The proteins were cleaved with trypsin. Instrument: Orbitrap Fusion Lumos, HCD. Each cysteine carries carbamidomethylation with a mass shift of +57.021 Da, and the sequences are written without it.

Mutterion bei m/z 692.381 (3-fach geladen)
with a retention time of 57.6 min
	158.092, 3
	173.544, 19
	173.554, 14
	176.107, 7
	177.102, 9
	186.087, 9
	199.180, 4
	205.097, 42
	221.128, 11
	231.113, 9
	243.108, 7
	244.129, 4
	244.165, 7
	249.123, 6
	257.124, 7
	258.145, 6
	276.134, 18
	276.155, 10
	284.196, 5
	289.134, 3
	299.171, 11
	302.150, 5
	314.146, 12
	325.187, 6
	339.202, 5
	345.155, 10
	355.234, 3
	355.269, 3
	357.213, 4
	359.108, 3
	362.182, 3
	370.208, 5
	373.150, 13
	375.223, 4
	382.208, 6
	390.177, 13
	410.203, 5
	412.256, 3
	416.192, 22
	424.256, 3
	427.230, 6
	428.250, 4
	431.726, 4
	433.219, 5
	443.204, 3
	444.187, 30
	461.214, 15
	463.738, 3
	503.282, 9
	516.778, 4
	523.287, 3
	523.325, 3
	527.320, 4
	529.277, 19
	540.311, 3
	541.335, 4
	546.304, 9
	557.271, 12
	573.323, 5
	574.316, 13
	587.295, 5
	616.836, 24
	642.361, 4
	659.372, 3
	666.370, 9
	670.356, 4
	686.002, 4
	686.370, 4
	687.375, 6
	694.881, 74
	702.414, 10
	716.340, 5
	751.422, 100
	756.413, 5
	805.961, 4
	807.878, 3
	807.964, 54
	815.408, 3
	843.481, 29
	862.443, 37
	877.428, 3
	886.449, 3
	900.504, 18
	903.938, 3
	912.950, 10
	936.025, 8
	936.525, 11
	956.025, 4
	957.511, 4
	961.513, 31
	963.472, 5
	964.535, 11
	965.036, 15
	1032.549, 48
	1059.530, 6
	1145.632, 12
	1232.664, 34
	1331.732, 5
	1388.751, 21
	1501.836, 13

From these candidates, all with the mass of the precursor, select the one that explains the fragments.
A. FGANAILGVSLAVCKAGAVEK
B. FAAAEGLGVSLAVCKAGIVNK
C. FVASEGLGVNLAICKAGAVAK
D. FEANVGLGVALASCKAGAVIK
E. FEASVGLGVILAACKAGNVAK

Chosen: A (FGANAILGVSLAVCKAGAVEK). For the b and y ions, the match counts are 26 for A, 2 for B, 2 for C, 3 for D and 3 for E.

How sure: 0.99
Fragment assignments: y2 +EK (276.155), y3 +V (375.223), y5 +GA (503.282), y6 +A (574.316), y7 +K (702.414), y8 +C (862.443), y8²⁺ (431.726), y9 +V (961.513), y10 +A (1032.549), y10²⁺ (516.778), y11 +L (1145.632), y11²⁺ (573.323), y12 +S (1232.664), y12²⁺ (616.836), y13 +V (1331.732), y13²⁺ (666.370), y14 +G (1388.751), y14²⁺ (694.881), y16²⁺ +IL (807.964), y19²⁺ +ANA (936.025), y20²⁺ +G (964.535), b2 +FG (205.097), b3 +A (276.134), b4 +N (390.177), b5 +A (461.214), b7 +IL (687.375), y2-H2O (258.145), y3-H2O (357.213), y4-H2O (428.250), b4-NH3 (373.150), b5-H2O (443.204), b5-NH3 (444.187), b6-NH3 (557.271), b7-NH3 (670.356), a2 (177.102), a4 (362.182), a5 (433.219), internal-AN-CO (158.092), internal-AN (186.087), internal-GAN (243.108), internal-GVS (244.129), internal-ANA (257.124), internal-ILG (284.196), internal-CK (289.134), internal-NAI (299.171), internal-GANA (314.146), internal-AILG (355.234), internal-ANAI (370.208), internal-NAIL (412.256), y19²⁺ M+1 (936.525), y20²⁺ M+1 (965.036)